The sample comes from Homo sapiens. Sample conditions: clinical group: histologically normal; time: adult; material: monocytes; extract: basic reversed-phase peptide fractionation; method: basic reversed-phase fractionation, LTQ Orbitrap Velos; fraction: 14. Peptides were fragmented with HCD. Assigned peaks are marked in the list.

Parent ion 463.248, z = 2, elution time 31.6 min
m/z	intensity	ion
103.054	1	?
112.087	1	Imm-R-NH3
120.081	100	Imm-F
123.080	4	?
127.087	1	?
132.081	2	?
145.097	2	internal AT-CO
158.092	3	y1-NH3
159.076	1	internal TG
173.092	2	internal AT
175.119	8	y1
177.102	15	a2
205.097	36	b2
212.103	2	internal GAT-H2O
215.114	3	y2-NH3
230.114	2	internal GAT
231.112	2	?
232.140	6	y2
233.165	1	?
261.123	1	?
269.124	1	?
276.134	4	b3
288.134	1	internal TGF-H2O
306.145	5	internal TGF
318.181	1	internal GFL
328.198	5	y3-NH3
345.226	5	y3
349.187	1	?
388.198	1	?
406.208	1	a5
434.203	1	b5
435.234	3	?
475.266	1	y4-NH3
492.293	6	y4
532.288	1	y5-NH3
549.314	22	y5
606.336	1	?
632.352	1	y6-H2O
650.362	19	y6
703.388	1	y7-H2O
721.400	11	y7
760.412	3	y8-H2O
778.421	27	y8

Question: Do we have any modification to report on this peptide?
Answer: No.

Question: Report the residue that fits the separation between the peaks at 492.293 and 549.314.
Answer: A residue mass of 57.021, that of glycine (G), matches the observed gap of 57.021.

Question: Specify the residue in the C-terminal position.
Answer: R (arginine).

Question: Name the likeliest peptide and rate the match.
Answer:
1. FGATGFLGR (99%)

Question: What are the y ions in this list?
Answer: y1, y2, y3, y4, y5, y6, y7 and y8.

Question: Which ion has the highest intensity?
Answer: m/z 120.081 = Imm-F; the immonium ion of phenylalanine.

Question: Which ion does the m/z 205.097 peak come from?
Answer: At m/z 205.097: b2, corresponding to the first 2 residues (FG), charge 1+.

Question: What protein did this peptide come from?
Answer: NADH dehydrogenase [ubiquinone] 1 alpha subcomplex subunit 9, mitochondrial (NDUFA9, Q16795), residues 59 to 67.